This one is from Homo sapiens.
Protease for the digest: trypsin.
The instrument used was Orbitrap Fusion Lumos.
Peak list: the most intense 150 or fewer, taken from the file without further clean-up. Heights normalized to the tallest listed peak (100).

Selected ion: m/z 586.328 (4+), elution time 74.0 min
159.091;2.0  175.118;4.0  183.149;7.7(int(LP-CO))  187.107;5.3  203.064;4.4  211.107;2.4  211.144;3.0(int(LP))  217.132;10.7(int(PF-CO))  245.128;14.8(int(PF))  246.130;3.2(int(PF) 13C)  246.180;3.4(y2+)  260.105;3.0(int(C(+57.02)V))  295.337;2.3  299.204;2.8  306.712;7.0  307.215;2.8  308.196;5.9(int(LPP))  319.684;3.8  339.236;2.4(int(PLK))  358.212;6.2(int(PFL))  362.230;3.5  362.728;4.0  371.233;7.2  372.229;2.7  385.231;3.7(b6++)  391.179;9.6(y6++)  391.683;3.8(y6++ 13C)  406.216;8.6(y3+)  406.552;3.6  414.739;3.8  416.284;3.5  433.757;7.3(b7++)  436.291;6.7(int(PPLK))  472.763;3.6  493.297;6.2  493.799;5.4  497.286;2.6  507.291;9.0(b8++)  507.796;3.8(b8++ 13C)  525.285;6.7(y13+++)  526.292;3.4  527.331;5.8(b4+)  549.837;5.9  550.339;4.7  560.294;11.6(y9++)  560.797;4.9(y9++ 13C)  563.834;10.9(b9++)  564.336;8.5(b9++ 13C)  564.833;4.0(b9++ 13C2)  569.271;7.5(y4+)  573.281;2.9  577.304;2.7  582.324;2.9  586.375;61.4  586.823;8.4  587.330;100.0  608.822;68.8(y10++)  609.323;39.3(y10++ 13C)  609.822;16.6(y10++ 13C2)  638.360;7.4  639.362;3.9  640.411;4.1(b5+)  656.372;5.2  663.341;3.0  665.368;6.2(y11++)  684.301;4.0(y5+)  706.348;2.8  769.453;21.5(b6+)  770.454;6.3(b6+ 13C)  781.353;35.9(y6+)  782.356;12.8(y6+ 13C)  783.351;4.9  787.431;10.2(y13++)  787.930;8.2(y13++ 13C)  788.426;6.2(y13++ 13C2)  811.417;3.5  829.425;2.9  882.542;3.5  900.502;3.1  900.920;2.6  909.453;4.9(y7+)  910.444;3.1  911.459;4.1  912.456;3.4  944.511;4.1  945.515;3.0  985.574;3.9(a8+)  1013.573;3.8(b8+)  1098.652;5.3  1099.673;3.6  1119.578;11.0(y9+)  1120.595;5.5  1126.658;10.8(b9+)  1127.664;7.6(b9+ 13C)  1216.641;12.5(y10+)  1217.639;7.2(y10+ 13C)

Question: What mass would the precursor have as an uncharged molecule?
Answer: Computed: 2341.283 Da. Method: (m/z − 1.00728) × 4.

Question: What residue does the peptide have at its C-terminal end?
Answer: K (lysine).

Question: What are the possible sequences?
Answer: IRKEIEPFLPPLKPDYC(+57.02)VK [0.99]